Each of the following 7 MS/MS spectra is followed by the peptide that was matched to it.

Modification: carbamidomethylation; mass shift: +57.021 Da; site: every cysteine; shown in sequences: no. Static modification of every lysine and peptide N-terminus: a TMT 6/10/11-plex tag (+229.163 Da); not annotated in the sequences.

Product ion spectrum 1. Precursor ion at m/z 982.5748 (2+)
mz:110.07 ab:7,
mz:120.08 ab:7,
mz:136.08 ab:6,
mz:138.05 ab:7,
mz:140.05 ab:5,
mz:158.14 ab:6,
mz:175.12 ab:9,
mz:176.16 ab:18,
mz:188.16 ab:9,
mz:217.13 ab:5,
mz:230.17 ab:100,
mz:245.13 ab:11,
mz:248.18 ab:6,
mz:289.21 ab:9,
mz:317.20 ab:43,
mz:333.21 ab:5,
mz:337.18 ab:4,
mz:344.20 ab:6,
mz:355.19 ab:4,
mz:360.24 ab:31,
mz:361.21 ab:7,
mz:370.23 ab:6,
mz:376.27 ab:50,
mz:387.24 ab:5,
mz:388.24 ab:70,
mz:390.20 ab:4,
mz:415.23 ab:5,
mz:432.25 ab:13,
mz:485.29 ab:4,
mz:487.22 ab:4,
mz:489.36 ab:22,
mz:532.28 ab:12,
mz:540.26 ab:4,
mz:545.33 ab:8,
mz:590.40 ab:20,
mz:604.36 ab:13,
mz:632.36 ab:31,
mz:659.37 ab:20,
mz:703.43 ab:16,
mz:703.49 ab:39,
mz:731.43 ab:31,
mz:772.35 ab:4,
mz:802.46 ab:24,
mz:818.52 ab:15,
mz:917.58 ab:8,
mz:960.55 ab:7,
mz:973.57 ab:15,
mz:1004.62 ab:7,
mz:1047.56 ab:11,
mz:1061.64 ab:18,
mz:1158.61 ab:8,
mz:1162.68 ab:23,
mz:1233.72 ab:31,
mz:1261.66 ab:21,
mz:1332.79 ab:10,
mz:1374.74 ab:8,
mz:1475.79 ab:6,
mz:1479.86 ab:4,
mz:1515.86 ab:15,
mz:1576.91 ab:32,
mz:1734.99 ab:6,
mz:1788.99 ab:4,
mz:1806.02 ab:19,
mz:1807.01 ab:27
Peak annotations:
y1+ 376.27
y2+ 489.36
y3+ 590.40
y4+ 703.49
y5+ 818.52
y6+ 917.58
y7+ 1004.62
y8+ 1061.64
y9+ 1162.68
y10+ 1233.72
y11+ 1332.79
y12+ 1479.86
y13+ 1576.91
b1+ 317.20
b2+ 388.24
b3+ 485.29
b4+ 632.36
b5+ 731.43
b6+ 802.46
b9+ 1047.56
b11+ 1261.66
b12+ 1374.74
b13+ 1475.79
b2-H2O+ 370.23
a1+ 289.21
a2+ 360.24
a4+ 604.36
a5+ 703.43
parent-H2O++ 973.57
internal PF-CO 217.13
internal PF 245.13
internal PFV 344.20
internal APFV 415.23
imm(F) 120.08
cleaved tag 230.17
Top candidate: SAPFVATGSVDLTLK
Reliability: firm, 99%
Close rivals: none
Modified residues: only the fixed ones
Error: -2.3 ppm
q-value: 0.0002
Protein's organism: Nematostella vectensis

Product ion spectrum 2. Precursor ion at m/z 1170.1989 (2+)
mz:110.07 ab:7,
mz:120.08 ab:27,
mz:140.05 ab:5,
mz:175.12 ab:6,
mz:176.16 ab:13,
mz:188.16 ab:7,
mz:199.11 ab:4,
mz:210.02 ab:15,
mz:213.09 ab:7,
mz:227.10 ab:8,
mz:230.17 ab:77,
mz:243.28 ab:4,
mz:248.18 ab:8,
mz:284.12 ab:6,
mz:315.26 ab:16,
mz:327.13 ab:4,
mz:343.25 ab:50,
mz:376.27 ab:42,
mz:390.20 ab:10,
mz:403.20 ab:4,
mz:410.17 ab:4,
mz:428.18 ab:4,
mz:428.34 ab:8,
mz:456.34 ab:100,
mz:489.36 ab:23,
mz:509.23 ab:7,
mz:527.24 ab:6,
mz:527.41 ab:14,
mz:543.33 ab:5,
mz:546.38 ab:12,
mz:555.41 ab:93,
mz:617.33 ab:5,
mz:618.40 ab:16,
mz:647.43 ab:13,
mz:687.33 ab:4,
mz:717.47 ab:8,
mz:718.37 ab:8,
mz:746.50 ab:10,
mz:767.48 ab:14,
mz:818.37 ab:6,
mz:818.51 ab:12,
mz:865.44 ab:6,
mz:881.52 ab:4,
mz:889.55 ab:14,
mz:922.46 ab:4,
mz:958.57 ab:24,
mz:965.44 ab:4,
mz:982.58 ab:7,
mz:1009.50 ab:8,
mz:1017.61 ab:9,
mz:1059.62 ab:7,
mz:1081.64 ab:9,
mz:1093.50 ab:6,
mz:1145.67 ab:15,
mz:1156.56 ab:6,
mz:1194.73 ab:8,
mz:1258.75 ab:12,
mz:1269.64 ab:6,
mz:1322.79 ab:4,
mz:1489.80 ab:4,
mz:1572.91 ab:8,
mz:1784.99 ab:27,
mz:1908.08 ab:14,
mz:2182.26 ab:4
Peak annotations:
y1+ 376.27
y2+ 489.36
y3+ 618.40
y4+ 717.47
y5+ 818.51
y6+ 889.55
y7+ 1017.61
y8+ 1145.67
y9+ 1258.75
y12+ 1572.91
y14+ 1784.99
b1+ 343.25
b2+ 456.34
b3+ 555.41
b5+ 767.48
b6+ 881.52
b7+ 982.58
b8+ 1081.64
b9+ 1194.73
b10+ 1322.79
a1+ 315.26
a2+ 428.34
a3+ 527.41
internal PD 213.09
internal PDN 327.13
internal PDNT 428.18
internal PDNTV 527.24
cleaved tag 230.17
Top candidate: LLVPDNTVIQQATVELK
Reliability: firm, 99%
Close rivals: none
Modified residues: only the fixed ones
Error: -1.9 ppm
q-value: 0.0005
Protein's organism: Nematostella vectensis

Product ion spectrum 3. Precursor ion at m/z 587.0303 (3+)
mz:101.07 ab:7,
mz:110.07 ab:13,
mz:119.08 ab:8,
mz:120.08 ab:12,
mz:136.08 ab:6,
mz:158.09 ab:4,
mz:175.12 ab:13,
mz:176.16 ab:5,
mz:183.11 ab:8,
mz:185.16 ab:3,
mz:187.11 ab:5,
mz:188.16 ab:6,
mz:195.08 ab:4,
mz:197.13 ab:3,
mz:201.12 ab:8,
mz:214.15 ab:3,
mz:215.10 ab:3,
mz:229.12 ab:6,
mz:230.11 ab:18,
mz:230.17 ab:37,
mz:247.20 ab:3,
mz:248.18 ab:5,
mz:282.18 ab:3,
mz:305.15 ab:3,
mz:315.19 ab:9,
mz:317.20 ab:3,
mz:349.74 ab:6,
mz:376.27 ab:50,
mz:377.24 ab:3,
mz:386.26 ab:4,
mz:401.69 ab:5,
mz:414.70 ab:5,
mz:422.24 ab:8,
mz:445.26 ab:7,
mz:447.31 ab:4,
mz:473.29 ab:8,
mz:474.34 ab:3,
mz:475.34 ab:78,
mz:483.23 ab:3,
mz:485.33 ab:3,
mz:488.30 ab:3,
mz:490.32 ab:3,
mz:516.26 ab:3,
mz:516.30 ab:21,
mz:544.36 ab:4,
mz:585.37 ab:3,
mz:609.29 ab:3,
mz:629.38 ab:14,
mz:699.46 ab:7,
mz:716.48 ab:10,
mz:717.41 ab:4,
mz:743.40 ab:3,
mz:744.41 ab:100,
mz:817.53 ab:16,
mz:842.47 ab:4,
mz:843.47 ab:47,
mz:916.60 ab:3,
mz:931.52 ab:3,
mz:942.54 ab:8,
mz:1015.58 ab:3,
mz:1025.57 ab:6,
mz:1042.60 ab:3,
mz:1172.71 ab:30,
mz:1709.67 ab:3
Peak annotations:
y1+ 376.27
y2+ 475.34
y4+ 716.48
y5+ 817.53
y6+ 916.60
b1+ 317.20
b2+ 445.26
b3+ 516.30
b4+ 629.38
b5+ 744.41
b6+ 843.47
b7+ 942.54
y4-NH3+ 699.46
b8-H2O+ 1025.57
a3+ 488.30
internal VT-H2O 183.11
internal DV-CO 187.11
internal VT 201.12
internal DV 215.10
internal ID 229.12
internal TQ 230.11
imm(Q) 101.07
cleaved tag 230.17
Top candidate: SQAIDVVTQIVK
Reliability: firm, 99%
Close rivals: none
Modified residues: only the fixed ones
Error: +1.9 ppm
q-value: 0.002
Protein's organism: Nematostella vectensis

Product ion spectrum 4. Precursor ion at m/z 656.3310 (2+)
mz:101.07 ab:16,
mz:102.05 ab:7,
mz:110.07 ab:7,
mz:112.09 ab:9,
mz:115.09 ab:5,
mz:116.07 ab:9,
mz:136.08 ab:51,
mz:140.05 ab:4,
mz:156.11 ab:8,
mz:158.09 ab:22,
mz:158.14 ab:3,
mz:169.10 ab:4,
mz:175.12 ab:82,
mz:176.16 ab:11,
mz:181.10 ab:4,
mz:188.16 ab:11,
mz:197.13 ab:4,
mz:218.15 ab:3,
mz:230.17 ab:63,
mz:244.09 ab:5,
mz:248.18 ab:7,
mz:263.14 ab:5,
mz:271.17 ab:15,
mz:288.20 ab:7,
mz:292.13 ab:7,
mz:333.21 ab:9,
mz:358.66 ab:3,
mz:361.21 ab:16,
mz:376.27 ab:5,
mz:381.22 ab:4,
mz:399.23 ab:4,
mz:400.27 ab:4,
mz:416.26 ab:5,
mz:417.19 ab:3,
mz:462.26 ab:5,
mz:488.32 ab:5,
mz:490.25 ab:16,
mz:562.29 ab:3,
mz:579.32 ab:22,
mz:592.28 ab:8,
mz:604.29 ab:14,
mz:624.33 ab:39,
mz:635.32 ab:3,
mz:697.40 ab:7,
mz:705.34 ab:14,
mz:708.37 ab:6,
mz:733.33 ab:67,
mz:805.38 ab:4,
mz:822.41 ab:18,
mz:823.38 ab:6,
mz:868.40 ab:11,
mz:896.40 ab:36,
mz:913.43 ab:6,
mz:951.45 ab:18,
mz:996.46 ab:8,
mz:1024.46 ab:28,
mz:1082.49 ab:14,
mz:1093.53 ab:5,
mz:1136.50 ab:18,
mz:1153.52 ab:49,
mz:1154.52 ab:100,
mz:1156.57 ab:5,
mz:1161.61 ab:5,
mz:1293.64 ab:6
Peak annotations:
y1+ 175.12
y2+ 288.20
y3+ 416.26
y4+ 579.32
y5+ 708.37
y6+ 822.41
y7+ 951.45
b1+ 361.21
b2+ 490.25
b3+ 604.29
b4+ 733.33
b5+ 896.40
b6+ 1024.46
y1-NH3+ 158.09
y2-NH3+ 271.17
y3-NH3+ 399.23
y4-NH3+ 562.29
y6-NH3+ 805.38
a1+ 333.21
a2+ 462.26
a4+ 705.34
a5+ 868.40
a6+ 996.46
internal EN 244.09
internal YQ 292.13
imm(Q) 101.07
imm(E) 102.05
imm(R-NH3) 112.09
imm(Y) 136.08
cleaved tag 230.17
Top candidate: MENEYQLR
Reliability: firm, 99%
Close rivals: none
Modified residues: only the fixed ones
Error: -1.3 ppm
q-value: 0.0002
Protein's organism: Nematostella vectensis

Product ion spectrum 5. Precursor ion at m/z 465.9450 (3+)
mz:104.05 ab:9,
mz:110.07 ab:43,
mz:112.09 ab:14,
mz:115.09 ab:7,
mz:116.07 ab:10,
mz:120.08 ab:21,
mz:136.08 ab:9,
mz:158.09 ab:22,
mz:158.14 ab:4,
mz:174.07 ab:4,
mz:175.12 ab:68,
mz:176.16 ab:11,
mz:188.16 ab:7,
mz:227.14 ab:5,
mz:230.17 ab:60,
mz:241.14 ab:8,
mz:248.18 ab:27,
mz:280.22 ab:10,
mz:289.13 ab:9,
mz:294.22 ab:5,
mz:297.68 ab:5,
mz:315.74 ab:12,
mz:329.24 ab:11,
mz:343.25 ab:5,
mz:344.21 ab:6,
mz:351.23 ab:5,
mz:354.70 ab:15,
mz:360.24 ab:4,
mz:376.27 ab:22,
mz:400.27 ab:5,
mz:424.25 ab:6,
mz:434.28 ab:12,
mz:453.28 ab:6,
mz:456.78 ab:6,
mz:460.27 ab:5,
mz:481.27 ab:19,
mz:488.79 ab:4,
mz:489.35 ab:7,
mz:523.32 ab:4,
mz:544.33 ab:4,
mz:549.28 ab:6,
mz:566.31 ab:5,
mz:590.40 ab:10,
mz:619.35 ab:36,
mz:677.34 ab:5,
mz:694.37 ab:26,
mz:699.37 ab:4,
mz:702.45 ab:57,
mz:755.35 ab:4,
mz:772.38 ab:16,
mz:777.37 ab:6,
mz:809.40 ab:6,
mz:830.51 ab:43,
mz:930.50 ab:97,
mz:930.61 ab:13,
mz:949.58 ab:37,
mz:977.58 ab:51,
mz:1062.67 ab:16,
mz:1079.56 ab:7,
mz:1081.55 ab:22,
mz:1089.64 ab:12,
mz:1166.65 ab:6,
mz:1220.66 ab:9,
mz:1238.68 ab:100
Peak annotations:
y1+ 175.12
y4+ 566.31
y5+ 694.37
y6+ 809.40
b1++ 294.22
b2+ 702.45
b3+ 830.51
b4+ 977.58
y1-NH3+ 158.09
y2-NH3+ 289.13
y4-NH3+ 549.28
y5-NH3+ 677.34
a4+ 949.58
parent-NH3+++ 460.27
imm(M) 104.05
imm(R-NH3) 112.09
imm(F) 120.08
cleaved tag 230.17
Top candidate: KDQFIMR
Reliability: firm, 99%
Close rivals: none
Modified residues: only the fixed ones
Error: +1.6 ppm
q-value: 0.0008
Protein's organism: Nematostella vectensis

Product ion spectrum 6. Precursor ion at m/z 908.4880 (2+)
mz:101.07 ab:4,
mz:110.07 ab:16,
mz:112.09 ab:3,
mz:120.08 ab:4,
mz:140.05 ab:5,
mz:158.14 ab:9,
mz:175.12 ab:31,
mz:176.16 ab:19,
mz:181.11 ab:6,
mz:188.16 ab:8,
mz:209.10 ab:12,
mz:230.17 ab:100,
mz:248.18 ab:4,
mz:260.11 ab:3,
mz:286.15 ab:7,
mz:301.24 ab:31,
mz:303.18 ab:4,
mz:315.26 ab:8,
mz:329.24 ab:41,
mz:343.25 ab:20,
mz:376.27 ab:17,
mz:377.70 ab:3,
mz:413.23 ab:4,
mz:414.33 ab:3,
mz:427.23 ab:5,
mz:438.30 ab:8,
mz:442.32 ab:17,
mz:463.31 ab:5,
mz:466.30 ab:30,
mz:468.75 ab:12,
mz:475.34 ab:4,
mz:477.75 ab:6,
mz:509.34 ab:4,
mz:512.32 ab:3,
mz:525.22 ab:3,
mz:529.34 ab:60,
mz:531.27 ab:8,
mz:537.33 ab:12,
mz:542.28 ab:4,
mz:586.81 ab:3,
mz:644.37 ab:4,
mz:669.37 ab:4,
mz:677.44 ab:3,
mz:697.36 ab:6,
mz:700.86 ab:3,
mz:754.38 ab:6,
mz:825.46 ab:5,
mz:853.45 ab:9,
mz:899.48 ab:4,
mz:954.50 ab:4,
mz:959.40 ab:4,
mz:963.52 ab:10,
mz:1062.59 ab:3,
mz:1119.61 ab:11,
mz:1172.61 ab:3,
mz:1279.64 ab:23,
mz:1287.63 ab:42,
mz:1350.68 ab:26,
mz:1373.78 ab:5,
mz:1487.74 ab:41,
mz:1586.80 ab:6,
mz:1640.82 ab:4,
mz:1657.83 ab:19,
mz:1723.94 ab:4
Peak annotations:
y1+ 175.12
y2+ 303.18
y4+ 529.34
y5+ 644.37
y8+ 963.52
y9+ 1062.59
y10+ 1119.61
y11+ 1279.64
y12+ 1350.68
y13+ 1487.74
b1+ 329.24
b2+ 466.30
b3+ 537.33
b4+ 697.36
b5+ 754.38
b6+ 853.45
b7+ 954.50
b7++ 477.75
b9+ 1172.61
b9++ 586.81
b10+ 1287.63
b11++ 700.86
y2-NH3+ 286.15
y4-NH3+ 512.32
b7-H2O++ 468.75
b8-H2O++ 542.28
a1+ 301.24
a2+ 438.30
a3+ 509.34
a4+ 669.37
a6+ 825.46
parent-H2O++ 899.48
internal HA-CO 181.11
internal HA 209.10
imm(Q) 101.07
imm(H) 110.07
imm(R-NH3) 112.09
imm(F) 120.08
cleaved tag 230.17
Top candidate: VHACGVTFADLLQR
Reliability: firm, 99%
Close rivals: none
Modified residues: only the fixed ones
Error: -2.7 ppm
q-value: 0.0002
Protein's organism: Nematostella vectensis

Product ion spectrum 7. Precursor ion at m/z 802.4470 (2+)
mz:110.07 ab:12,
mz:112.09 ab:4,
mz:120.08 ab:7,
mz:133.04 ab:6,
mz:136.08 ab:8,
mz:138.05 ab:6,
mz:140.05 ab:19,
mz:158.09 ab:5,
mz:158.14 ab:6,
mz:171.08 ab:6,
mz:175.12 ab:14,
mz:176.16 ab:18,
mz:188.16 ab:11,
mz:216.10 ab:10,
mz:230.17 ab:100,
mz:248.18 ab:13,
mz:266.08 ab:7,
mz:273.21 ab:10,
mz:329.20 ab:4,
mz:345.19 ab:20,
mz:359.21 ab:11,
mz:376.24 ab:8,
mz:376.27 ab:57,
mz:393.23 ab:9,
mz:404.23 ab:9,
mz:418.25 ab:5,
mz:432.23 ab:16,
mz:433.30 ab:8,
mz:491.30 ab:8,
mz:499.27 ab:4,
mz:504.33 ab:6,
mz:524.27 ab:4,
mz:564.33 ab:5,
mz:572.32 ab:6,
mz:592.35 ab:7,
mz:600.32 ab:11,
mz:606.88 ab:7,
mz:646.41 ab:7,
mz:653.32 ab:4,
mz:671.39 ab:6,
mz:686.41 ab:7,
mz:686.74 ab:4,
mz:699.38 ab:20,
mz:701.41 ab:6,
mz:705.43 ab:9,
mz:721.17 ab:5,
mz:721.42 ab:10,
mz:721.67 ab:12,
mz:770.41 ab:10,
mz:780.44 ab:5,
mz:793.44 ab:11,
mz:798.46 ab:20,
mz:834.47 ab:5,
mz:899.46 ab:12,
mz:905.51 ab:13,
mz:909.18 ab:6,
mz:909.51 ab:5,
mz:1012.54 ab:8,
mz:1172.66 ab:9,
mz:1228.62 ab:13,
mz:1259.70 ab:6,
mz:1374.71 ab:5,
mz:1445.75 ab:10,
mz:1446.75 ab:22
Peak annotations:
y1+ 376.27
y2+ 491.30
y3+ 592.35
y4+ 705.43
y5+ 834.47
y6+ 905.51
y9+ 1172.66
y10+ 1259.70
b1+ 345.19
b2+ 432.23
b4+ 600.32
b5+ 699.38
b7+ 899.46
b8+ 1012.54
b10+ 1228.62
a2+ 404.23
a4+ 572.32
a5+ 671.39
parent-H2O++ 793.44
cleaved tag 230.17
Top candidate: DSPAVAEITDK
Reliability: firm, 99%
Close rivals: none
Modified residues: only the fixed ones
Error: -4.7 ppm
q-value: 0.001
Protein's organism: Nematostella vectensis

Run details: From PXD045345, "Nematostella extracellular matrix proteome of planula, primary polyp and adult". In terms of species, the sample is from Nematostella vectensis. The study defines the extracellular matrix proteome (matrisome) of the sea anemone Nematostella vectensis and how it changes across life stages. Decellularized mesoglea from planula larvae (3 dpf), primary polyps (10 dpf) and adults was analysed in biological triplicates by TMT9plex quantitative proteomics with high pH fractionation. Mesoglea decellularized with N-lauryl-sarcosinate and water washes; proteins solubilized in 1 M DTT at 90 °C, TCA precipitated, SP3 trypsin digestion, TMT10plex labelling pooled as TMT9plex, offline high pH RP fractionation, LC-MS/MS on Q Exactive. Proteolysis was carried out with trypsin. Measured on Q Exactive.